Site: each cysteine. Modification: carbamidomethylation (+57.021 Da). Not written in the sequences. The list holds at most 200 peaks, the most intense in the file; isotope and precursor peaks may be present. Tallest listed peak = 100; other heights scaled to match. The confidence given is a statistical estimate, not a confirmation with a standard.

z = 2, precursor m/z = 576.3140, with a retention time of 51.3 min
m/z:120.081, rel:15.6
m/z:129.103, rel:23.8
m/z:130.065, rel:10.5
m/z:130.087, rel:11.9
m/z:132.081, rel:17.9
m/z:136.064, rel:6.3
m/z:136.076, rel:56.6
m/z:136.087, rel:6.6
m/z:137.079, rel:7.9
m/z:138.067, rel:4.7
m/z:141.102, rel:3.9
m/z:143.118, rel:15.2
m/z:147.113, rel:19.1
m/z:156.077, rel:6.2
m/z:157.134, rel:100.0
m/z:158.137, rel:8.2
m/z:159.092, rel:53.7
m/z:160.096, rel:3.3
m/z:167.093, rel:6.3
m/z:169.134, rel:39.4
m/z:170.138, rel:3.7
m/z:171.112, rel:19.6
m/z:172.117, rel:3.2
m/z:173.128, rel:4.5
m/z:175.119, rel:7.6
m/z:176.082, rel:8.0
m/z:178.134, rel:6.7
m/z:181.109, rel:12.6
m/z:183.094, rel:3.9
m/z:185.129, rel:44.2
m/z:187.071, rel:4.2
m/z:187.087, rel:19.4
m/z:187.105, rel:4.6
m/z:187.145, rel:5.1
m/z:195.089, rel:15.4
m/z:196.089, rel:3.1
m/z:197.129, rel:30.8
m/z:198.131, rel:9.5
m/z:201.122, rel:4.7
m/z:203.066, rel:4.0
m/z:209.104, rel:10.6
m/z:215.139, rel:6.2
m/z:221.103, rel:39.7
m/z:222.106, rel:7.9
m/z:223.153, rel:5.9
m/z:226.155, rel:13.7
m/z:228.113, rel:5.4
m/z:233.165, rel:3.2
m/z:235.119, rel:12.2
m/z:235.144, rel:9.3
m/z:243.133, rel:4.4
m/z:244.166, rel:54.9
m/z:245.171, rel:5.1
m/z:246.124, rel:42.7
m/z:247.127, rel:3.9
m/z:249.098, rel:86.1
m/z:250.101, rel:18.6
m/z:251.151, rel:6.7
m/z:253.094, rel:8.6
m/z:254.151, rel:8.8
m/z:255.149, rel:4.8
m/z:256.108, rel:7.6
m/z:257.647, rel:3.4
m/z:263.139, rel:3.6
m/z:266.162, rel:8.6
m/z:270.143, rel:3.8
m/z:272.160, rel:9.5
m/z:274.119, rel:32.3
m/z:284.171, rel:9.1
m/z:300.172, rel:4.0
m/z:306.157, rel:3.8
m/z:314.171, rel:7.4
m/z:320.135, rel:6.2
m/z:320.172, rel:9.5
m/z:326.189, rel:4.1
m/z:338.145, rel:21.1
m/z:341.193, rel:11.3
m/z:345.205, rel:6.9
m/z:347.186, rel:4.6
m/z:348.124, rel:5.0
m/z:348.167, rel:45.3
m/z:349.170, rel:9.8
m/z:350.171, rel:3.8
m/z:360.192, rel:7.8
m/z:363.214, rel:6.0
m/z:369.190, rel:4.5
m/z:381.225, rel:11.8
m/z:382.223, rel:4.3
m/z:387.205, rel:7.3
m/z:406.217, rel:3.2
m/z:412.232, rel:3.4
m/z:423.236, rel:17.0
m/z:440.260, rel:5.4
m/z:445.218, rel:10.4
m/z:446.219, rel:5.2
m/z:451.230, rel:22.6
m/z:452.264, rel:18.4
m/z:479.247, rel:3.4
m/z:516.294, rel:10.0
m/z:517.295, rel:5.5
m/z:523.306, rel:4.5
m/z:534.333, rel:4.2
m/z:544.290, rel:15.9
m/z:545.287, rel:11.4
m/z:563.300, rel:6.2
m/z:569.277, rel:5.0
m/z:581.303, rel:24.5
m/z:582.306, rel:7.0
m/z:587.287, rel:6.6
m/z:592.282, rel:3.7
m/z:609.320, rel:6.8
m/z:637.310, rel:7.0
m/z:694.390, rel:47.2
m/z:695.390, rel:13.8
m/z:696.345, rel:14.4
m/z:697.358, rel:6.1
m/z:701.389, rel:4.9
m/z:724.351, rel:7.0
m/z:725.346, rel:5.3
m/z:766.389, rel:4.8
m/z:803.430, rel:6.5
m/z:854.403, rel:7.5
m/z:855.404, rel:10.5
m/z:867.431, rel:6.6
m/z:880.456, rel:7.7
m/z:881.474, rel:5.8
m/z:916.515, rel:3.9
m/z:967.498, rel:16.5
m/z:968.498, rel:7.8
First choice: ALSWLEAHPK - 99%
Modifications: none | Error: -0.0 ppm | Bonds covered: 8 of 9 | Order taken from the database: A1-L2
Interpreted peaks:
ion	m/z
y(1)-H2O+	129.103
y(1)-NH3+	130.087
y(1)+	147.113
a(2)+	157.134
a(2)+ M+1	158.137
immonium W	159.092
immonium W M+1	160.096
b(2)+	185.129
y(2)-H2O+	226.155
y(2)+	244.166
y(2)+ M+1	245.171
b(3)-H2O+	254.151
b(3)+	272.160
int(AHP)	306.157
int(LEA)	314.171
int(EAH-H2O)	320.135
int(EAH)	338.145
y(3)-H2O+	363.214
int(LSW-H2O)	369.190
y(3)+	381.225
int(LSW)	387.205
int(LEAH)	451.230
y(4)+	452.264
y(5)+	581.303
y(5)+ M+1	582.306
y(6)+	694.390
y(6)+ M+1	695.390
y(8)+	967.498
y(8)+ M+1	968.498

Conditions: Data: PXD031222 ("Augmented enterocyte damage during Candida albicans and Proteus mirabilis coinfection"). Species listed for the study: Candida albicans and Proteus mirabilis HI4320. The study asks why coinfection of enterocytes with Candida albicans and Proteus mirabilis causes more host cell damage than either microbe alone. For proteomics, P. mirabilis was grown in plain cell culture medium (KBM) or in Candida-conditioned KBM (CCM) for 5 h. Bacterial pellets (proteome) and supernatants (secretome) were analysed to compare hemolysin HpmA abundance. The sample: strain: HI4320; medium: KBM cell culture medium; treatment: none (unconditioned medium); time: 5 h. Cleavage enzyme: trypsin. Measurements were performed with Q Exactive HF as the instrument.